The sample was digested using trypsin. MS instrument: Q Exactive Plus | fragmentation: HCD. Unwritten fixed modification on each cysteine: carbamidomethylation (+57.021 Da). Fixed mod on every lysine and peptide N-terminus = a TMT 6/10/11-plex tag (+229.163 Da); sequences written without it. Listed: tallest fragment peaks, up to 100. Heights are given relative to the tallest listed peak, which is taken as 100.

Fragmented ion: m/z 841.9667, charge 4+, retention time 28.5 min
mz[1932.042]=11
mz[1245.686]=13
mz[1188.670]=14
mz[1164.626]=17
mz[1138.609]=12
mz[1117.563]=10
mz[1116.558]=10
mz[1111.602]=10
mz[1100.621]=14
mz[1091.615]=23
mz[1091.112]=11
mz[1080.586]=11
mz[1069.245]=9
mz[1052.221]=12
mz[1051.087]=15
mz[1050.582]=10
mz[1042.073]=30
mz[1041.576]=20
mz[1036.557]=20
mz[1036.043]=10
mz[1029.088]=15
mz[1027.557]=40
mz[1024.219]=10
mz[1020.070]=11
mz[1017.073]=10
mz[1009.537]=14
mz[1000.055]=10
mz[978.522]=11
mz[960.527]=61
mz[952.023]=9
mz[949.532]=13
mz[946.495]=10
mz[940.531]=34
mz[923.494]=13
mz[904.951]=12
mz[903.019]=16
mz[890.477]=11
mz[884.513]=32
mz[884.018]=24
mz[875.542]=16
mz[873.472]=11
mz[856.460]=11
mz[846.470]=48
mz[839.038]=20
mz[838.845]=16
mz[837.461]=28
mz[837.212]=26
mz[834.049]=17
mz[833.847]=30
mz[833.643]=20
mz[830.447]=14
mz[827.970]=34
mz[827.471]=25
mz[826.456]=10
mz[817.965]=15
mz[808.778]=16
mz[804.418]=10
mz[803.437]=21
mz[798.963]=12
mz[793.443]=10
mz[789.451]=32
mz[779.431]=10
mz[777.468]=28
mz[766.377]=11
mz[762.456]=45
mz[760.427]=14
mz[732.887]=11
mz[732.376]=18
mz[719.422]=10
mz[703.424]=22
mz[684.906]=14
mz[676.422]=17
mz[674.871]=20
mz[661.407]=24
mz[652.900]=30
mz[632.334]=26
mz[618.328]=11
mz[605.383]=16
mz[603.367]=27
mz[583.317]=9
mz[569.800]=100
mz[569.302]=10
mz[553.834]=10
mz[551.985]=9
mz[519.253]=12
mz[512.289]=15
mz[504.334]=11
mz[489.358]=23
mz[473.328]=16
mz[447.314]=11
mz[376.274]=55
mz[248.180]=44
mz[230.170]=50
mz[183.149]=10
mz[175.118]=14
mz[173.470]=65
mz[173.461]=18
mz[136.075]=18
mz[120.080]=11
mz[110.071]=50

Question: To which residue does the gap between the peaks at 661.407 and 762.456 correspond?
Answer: Between the peaks lies a gap of 101.049, matching threonine (T), for which the residue mass is 101.048.

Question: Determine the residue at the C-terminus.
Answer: That is lysine (K).

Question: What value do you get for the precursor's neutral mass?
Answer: 3363.838 Da, found by subtracting 1.00728 from the m/z and multiplying the difference by 4.

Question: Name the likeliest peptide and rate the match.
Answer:
1. KFEGSVVVTGDGGIDLSGPSEITGDLK | 99%

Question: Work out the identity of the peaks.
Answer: b15++ = 960.527, y1 = 376.274, whole tag = 230.170, b13++ = 846.470, y5 = 762.456, b11++ = 789.451, b8++ = 652.900, y14++ = 837.461, b7++ = 603.367, y4 = 661.407, y2 = 489.358, y8 = 1091.615, b9++ = 703.424, b14++ = 903.019, y6 = 875.542, b12++ = 817.965, y9 = 1188.670, y10 = 1245.686, imm(F) = 120.080, b16++ = 1017.073, b6++ = 553.834, b15-NH3++ = 952.023

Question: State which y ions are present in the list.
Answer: y1, y2, y4, y5, y6, y8, y9, y10 and y14.

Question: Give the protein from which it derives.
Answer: Putative cell wall protein (CTHT_0063570, G0SEF6, Chaetomium thermophilum), residues 43 to 69.

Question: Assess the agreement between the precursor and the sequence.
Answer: Theoretical m/z 841.9668; mass error -0.2 ppm.